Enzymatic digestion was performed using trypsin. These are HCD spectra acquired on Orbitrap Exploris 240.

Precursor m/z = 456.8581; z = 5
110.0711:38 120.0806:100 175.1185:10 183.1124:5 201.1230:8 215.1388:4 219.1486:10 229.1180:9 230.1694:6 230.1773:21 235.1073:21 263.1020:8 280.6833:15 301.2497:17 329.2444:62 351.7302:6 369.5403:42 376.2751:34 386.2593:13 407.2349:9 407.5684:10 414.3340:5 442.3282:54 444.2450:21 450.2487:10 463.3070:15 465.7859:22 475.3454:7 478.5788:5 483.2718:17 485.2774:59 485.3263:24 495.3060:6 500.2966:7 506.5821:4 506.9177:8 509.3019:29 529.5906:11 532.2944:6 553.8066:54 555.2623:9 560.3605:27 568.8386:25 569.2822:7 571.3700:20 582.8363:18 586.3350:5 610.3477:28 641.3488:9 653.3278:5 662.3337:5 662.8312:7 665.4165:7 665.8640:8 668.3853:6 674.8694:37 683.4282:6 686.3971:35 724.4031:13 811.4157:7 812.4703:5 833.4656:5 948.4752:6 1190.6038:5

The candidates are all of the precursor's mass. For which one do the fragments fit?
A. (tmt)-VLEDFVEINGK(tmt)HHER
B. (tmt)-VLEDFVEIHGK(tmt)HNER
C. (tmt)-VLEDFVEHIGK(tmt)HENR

Answer: B

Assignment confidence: 99%
Peak annotations: 120.0806: immonium F, 329.2444: b1, 485.2774: y6++, 553.8066: y7++, 442.3282: b2, 369.5403: y7+++, 110.0711: immonium H, 674.8694: y9++, 686.3971: b4, 610.3477: y8++, 235.1073: internal DF-CO, 571.3700: b3, 483.2718: y10+++, 724.4031: y10++, 175.1185: y1, 450.2487: y9+++, 407.5684: y8+++ M+1, 229.1180: internal VE, 555.2623: y4, 407.2349: y8+++, 665.8640: y9-H2O++, 263.1020: internal DF, 201.1230: internal VE-CO, 668.3853: b4-H2O, 532.2944: y11+++, 230.1694: cleaved tag, 833.4656: b5, 414.3340: a2